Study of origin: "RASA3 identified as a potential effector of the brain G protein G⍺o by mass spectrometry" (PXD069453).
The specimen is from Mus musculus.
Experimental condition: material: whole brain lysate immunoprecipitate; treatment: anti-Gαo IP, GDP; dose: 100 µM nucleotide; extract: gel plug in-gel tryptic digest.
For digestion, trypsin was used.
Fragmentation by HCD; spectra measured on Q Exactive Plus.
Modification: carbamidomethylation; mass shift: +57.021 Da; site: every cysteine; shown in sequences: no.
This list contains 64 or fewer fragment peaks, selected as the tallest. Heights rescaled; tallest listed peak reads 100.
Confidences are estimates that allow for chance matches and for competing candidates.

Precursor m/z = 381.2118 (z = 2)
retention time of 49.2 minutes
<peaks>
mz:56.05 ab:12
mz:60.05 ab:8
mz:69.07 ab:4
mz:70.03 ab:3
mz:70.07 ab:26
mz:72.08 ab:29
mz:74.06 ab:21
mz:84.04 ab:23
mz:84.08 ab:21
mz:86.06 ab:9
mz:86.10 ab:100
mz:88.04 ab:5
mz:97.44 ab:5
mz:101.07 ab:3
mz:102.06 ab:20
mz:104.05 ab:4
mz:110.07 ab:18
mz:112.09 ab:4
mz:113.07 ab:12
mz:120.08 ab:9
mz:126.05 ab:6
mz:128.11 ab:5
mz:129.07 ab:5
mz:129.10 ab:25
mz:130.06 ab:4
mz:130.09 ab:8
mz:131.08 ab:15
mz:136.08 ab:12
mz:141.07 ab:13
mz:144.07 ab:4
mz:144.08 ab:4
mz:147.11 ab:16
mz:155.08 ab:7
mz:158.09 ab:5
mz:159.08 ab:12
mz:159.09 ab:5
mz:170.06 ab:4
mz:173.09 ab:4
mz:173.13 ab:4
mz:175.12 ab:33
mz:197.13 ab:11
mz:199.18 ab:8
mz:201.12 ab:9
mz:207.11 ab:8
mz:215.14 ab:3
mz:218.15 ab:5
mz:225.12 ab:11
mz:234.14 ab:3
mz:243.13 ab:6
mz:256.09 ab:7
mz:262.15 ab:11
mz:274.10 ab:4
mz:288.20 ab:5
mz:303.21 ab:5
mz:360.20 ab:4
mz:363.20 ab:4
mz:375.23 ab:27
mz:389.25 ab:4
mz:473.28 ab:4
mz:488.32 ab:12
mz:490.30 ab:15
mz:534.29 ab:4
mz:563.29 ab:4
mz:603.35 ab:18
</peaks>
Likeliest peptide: GTDLLSR
Confidence: 60%
Close rivals: TGDLISR - 20%
More than one peptide fits the precursor and some of the fragments.
Precursor neutral mass: 760.409 Da
Peaks accounted for under the best match:
m/z 60.05: Imm-S
m/z 74.06: Imm-T
m/z 86.10: Imm-L/I
m/z 88.04: Imm-D
m/z 112.09: Imm-R-NH3
m/z 131.08: a2
m/z 141.07: b2-H2O
m/z 158.09: y1-NH3
m/z 159.08: b2
m/z 175.12: y1
m/z 256.09: b3-H2O
m/z 262.15: y2
m/z 274.10: b3
m/z 375.23: y3
m/z 488.32: y4
m/z 603.35: y5